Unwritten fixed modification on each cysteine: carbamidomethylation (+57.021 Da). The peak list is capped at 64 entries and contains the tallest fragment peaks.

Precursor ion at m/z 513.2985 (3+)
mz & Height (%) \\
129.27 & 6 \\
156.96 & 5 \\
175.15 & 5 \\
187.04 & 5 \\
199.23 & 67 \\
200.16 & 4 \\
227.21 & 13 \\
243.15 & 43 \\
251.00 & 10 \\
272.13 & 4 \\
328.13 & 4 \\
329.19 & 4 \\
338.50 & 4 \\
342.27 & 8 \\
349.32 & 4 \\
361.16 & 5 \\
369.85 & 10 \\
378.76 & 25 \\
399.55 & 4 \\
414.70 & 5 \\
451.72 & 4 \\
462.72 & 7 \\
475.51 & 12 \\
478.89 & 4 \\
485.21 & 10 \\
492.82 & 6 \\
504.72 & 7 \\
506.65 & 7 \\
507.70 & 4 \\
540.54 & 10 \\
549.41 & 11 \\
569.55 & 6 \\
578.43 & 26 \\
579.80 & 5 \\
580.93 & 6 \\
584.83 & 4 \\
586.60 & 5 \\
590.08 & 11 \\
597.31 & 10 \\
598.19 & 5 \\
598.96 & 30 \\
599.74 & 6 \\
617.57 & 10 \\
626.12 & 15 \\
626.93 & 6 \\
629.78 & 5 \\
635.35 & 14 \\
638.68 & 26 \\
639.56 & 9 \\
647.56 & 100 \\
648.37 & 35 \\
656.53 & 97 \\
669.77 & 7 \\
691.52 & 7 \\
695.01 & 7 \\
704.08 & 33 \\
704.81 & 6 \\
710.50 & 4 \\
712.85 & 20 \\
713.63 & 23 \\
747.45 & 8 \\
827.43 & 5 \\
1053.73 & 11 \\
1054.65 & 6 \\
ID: IIDVIIDRDGRPR
Match confidence: 99%
PTMs: none; Explained intensity: 59%; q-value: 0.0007; Neutral mass: 1536.874 Da; Order not fixed by the main ion series: I6-D7, R8-D9, G10-R11
Explained peaks: 175.15 = y1, 199.23 = a2, 227.21 = b2, 243.15 = y4 2+, 272.13 = y2, 342.27 = b3, 369.85 = y6-H2O 2+, 378.76 = y6 2+, 485.21 = y4, 492.82 = y8 2+, 540.54 = y9-H2O 2+, 549.41 = y9 2+, 590.08 = y10-H2O 2+, 598.96 = y10 2+, 647.56 = y11-H2O 2+, 656.53 = y11 2+, 704.08 = y12-H2O 2+, 712.85 = y12 2+, 1053.73 = b9, 1054.65 = b9 isotope

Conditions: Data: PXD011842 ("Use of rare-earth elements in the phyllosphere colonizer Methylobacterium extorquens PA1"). The sample was obtained from Methylorubrum extorquens PA1. Conditions of this sample: strain: PA1; material: bacterial cells; setting: in planta (Arabidopsis thaliana phyllosphere). Enzyme used for proteolysis: trypsin. The instrument in this experiment was Orbitrap Fusion; ions were fragmented by HCD. Fragment tolerance: 0.5 m/z.